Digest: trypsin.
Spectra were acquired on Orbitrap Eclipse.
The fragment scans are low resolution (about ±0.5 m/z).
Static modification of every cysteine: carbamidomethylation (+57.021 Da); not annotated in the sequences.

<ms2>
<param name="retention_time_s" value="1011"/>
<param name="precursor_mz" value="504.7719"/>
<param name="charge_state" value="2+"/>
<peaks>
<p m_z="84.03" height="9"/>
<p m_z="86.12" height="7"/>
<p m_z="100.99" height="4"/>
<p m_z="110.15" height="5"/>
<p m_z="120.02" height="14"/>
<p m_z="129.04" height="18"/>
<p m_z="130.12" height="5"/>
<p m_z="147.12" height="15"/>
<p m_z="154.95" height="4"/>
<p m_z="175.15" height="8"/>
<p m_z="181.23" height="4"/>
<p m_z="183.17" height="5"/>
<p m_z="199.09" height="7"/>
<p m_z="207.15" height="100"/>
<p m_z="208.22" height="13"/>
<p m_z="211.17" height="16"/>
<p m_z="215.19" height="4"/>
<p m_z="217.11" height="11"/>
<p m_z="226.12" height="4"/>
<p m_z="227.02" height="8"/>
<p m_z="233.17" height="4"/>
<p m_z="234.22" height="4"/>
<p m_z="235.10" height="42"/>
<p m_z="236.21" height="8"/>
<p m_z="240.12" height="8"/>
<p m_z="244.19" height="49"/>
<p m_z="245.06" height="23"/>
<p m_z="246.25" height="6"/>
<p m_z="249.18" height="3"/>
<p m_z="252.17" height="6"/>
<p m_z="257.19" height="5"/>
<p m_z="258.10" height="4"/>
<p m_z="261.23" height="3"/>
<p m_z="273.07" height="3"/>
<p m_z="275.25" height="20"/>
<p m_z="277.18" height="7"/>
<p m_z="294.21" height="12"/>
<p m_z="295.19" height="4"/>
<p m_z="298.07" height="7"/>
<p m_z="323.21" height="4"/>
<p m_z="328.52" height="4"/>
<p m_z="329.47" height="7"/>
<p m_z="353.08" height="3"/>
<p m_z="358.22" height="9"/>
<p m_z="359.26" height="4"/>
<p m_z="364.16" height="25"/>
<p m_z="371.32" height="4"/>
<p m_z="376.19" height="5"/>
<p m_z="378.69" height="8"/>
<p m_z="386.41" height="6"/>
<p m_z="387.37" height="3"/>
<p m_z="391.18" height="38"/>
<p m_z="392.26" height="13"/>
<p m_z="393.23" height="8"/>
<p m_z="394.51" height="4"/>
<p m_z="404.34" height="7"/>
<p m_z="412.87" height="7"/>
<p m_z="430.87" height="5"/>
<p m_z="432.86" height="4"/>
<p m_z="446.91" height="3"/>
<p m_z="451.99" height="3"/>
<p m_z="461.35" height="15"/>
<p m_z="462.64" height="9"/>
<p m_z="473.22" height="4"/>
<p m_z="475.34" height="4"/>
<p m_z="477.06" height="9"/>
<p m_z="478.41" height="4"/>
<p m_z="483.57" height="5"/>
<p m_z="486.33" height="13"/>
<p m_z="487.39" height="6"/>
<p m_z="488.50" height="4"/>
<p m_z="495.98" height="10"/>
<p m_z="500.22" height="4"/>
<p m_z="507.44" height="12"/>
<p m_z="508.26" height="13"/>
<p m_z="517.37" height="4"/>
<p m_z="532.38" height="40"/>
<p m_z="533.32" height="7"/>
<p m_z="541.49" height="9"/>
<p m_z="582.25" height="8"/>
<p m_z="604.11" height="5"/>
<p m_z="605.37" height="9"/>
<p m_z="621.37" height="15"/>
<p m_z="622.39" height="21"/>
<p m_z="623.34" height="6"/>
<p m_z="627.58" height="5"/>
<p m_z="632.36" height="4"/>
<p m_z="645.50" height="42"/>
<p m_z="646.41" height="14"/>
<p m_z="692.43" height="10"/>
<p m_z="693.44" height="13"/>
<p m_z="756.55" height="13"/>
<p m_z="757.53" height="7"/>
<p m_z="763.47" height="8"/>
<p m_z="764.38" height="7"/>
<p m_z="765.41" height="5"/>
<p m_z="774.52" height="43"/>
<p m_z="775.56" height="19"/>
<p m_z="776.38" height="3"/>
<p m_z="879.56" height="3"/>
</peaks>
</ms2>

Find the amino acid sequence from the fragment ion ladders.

Precursor (2+) at m/z 504.7719: neutral mass 1007.529 Da.

y ladder from the C-terminus, baseline water + proton = 19.018:
y1 147.12: +128.10 = K/Q
y2 275.25: +128.13 = K/Q
y3 404.34: +129.09 = E
y4 475.34: +71.00 = A
y5 532.38: +57.04 = G
y6 645.50: +113.12 = L/I
y7 774.52: +129.02 = E
Subtract the last y ion from the whole peptide (MH+): 234.02 = a gap that could be A + Y, or F + S, or H + P, or M(+15.99) + S

b series, read from the N-terminus, starting from a proton (1.007):
b2 235.10: +234.09 = a gap that could be A + Y, or F + S, or H + P, or M(+15.99) + S
b3 364.16: +129.06 = E
b? 605.37: +241.21 = a gap that could be K/Q + L/I
The whole peptide (MH+ - H2O) lies 385.16 above the last b ion, matching an open gap

Combined: <234.09>ELGAE(K/Q)(K/Q). These steps give only the mass of each gap. Mass does not tell L from I, so L stands for either.

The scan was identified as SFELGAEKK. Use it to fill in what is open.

SF accounts for the 234.09 gap (calc. 234.100).
Peptide mass: 1007.529 Da (calculated).

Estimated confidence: very strong
Marked peaks: y1 (147.12); y2 (275.25); y3 (404.34); y4 (475.34); y5 (532.38); y6 (645.50); y7 (774.52); y8++ (461.35); b2 (235.10); b3 (364.16); b6 (605.37); y1-H2O (129.04); y2-H2O (257.19); b2-H2O (217.11); a2 (207.15); p-H2O++ (495.98); Imm-L/I (86.12); Imm-F (120.02); y5 13C (533.32); y6 13C (646.41); y7 13C (775.56)